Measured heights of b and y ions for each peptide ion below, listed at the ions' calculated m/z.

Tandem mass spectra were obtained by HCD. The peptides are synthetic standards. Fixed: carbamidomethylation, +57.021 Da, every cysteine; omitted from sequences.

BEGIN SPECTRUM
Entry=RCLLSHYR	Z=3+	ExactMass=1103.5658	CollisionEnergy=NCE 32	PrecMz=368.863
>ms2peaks
175.119: 0.400 = y1
238.124: 0.360 = y3 2+
281.640: 0.120 = y4 2+
315.673: 0.020 = b5 2+
317.139: 1.000 = b2
338.182: 0.760 = y2
430.223: 0.860 = b3
475.241: 0.470 = y3
543.307: 0.240 = b4
562.273: 0.850 = y4
630.339: 0.160 = b5
675.357: 0.110 = y5
788.441: 0.020 = y6
948.472: 0.010 = y7
END SPECTRUM

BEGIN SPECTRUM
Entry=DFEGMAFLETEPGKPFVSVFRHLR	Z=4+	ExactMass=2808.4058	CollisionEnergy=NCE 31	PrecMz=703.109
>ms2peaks
175.119: 0.080 = y1
263.103: 0.350 = b2
288.203: 0.010 = y2
392.145: 0.080 = b3
425.262: 0.020 = y3
449.167: 0.090 = b4
457.770: 0.010 = y7 2+
513.968: 0.080 = y13 3+
580.207: 0.020 = b5
590.665: 0.040 = y15 3+
629.364: 0.140 = y10 2+
633.679: 0.080 = y16 3+
651.244: 0.020 = b6
671.374: 0.160 = y17 3+
693.412: 0.020 = y11 2+
720.397: 0.140 = y18 3+
721.923: 0.060 = y12 2+
744.076: 0.130 = y19 3+
770.449: 1.000 = y13 2+
787.756: 0.020 = y20 3+
806.763: 0.080 = y21 3+
834.970: 0.160 = y14 2+
849.777: 0.040 = y22 3+
885.494: 0.470 = y15 2+
950.015: 0.470 = y16 2+
1006.557: 0.290 = y17 2+
1080.092: 0.100 = y18 2+
1115.610: 0.040 = y19 2+
1257.721: 0.020 = y10
END SPECTRUM

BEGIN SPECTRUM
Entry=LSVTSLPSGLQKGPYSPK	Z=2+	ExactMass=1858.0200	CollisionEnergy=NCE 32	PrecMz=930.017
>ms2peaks
147.113: 0.040 = y1
201.123: 0.090 = b2
244.166: 0.150 = y2
300.192: 0.010 = b3
331.198: 0.050 = y3
401.239: 0.040 = b4
488.271: 0.040 = b5
581.317: 0.010 = y11 2+
591.314: 0.050 = y5
601.356: 0.020 = b6
629.843: 0.210 = y12 2+
648.335: 0.170 = y6
686.385: 0.050 = y13 2+
729.901: 0.030 = y14 2+
776.430: 0.080 = y7
780.425: 0.050 = y15 2+
829.959: 0.030 = y16 2+
873.475: 0.020 = y17 2+
904.489: 0.040 = y8
1017.573: 0.020 = y9
1074.594: 0.040 = y10
1161.626: 0.070 = y11
1258.679: 1.000 = y12
1371.763: 0.080 = y13
1458.795: 0.080 = y14
1559.843: 0.060 = y15
1615.869: 0.010 = b16
END SPECTRUM